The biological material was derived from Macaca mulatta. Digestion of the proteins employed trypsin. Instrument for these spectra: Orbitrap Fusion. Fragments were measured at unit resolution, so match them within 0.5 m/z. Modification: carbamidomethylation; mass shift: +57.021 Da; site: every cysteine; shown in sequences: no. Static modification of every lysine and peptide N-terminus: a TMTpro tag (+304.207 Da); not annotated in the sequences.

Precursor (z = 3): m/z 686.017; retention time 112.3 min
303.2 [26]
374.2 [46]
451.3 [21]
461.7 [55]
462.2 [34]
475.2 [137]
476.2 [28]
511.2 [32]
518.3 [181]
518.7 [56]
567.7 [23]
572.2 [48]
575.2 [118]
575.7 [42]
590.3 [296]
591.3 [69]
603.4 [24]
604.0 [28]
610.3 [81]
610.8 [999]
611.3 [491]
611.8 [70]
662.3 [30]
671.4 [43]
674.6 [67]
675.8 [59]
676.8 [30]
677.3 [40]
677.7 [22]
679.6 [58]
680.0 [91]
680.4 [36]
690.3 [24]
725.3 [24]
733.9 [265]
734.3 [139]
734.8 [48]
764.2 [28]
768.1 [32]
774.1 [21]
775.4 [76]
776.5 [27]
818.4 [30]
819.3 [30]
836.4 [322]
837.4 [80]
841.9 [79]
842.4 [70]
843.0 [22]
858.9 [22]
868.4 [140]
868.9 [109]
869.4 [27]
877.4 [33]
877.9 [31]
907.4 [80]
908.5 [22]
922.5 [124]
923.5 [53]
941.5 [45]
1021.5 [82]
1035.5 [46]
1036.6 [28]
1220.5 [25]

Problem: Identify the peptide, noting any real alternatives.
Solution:
- CYFFLNAFVDTAQR [near certain, 99%]

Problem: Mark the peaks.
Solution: 303.2 (y2); 374.2 (y3); 475.2 (y4); 476.2 (y4 M+1); 511.2 (y9++); 518.3 (b5++); 567.7 (y10++); 572.2 (y5-H2O); 575.2 (b6++); 590.3 (y5); 591.3 (y5 M+1); 610.3 (b2-H2O); 610.8 (b7++); 671.4 (y6-H2O); 680.0 (parent-H2O+++); 733.9 (b9++); 775.4 (b3); 776.5 (b3 M+1); 818.4 (y7-H2O); 819.3 (y7-NH3); 836.4 (y7); 837.4 (y7 M+1); 841.9 (b11++); 868.4 (b12-H2O++); 877.4 (b12++); 907.4 (y8); 908.5 (y8 M+1); 922.5 (b4); 923.5 (b4 M+1); 941.5 (b13++); 1021.5 (y9); 1035.5 (b5); 1036.6 (b5 M+1); 1220.5 (b7)

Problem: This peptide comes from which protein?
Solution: Bleomycin hydrolase (BLMH, H9ER37), residues 111 to 124 (shared; other genes: 1).